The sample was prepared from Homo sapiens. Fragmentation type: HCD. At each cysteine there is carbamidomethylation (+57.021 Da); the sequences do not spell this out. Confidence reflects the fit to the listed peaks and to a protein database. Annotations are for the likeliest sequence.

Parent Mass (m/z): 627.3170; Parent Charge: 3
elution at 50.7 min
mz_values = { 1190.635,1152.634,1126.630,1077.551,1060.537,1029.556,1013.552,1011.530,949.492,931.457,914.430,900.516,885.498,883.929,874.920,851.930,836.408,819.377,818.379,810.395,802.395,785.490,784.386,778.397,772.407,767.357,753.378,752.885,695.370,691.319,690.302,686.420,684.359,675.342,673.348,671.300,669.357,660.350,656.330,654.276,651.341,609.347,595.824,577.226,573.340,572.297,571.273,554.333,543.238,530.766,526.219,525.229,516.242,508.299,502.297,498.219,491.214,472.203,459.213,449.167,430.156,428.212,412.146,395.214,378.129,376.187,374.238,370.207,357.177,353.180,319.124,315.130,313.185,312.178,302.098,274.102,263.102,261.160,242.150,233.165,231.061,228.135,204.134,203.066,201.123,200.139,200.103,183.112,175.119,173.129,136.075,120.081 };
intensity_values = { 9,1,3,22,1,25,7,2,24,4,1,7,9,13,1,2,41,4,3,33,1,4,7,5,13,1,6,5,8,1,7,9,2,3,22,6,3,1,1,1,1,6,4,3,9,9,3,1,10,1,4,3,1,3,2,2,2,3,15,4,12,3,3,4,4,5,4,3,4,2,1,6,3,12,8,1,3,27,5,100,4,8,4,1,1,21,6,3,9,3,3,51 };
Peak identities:
  175.119 y1
  312.178 y2
  459.213 y3
  572.297 y4
  673.348 y5
  836.408 y6
  949.492 y7
  1077.551 y8
  1190.635 y9
  595.824 y9²⁺
  695.370 y11²⁺
  752.885 y12²⁺
  810.395 y13²⁺
  883.929 y14²⁺
  261.160 b2
  376.187 b3
  491.214 b4
  690.302 b6
  931.457 b8
  395.214 y3-CH4SO
  508.299 y4-CH4SO
  609.347 y5-CH4SO
  772.407 y6-CH4SO
  819.377 y6-NH3
  885.498 y7-CH4SO
  1013.552 y8-CH4SO
  530.766 y8-NH3²⁺
  1126.630 y9-CH4SO
  651.341 y10-NH3²⁺
  778.397 y13-CH4SO²⁺
  851.930 y14-CH4SO²⁺
  874.920 y14-H2O²⁺
  914.430 b8-NH3
  233.165 a2
  200.103 internal-AQ
  203.066 internal-DD-CO
  231.061 internal-DD
  242.150 internal-QL
  263.102 internal-FD
  302.098 internal-DDA
  313.185 internal-AQL
  315.130 internal-DAQ
  370.207 internal-QLQ
  378.129 internal-FDD
  428.212 internal-DAQL
  430.156 internal-DDAQ
  449.167 internal-FDDA
  120.081 imm(F)
  136.075 imm(Y)
Interpretation: IFDDAQLQIYTLM[+15.9949]HR (99%)
Modified residues: oxidation on M13
Chemical formula: C84H130N22O25S
Calculated monoisotopic mass: 1878.9298 Da
Error: -0.3 ppm
Share of listed intensity explained: 75%
Backbone bonds with an ion: 13 of 14
Measured neutral mass: 1878.929 Da